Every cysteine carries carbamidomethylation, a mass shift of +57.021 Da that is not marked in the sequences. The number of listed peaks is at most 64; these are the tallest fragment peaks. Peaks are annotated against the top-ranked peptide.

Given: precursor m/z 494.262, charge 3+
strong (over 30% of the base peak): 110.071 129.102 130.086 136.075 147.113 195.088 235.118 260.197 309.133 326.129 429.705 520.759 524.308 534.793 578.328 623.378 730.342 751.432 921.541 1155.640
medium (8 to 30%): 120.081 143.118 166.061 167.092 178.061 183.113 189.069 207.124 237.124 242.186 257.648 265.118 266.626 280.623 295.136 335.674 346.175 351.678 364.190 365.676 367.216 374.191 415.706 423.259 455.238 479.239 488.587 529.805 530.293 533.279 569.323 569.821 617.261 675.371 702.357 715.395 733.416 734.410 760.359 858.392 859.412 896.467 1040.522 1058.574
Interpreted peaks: 110.071 H immonium, 129.102 y1-H2O, 130.086 y1-NH3, 136.075 Y immonium, 147.113 y1, 167.092 GH-CO internal, 189.069 b2, 195.088 GH internal, 207.124 HP-CO internal, 235.118 HP internal, 237.124 TY-CO internal, 242.186 y2-H2O, 260.197 y2, 265.118 TY internal, 280.623 b5^2+, 309.133 b6^2+, 326.129 b3, 365.676 b7^2+, 367.216 y6-H2O^2+, 423.259 y3, 429.705 b8^2+, 479.239 b9^2+, 488.587 precursor-NH3^3+, 520.759 b10-H2O^2+, 524.308 y4, 529.805 y9^2+, 533.279 PHGLQ internal, 569.323 y10-H2O^2+, 569.821 y10-NH3^2+, 578.328 y10^2+, 617.261 b6, 623.378 y5, 675.371 y12^2+, 730.342 b7, 733.416 y6-H2O, 734.410 y6-NH3, 751.432 y6, 858.392 b8, 921.541 y8, 1155.640 y10
Possible peptides:
1) MGHPHGLQVTYLK (confidence 0.99)
Modifications: none | Calculated mass: 1479.7657 Da | Intensity explained: 81% | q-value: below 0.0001 | Protein's organism: Mus musculus | Observed mass: 1479.764 Da

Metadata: The study covers Homo sapiens and Mus musculus. Conditions of this sample: strain: C57BL/6; material: cerebellum; genotype: wild type; extract: whole tissue lysate (8 M urea); method: Orbitrap Exploris 480. The proteins had been digested by trypsin. Frag. method: HCD.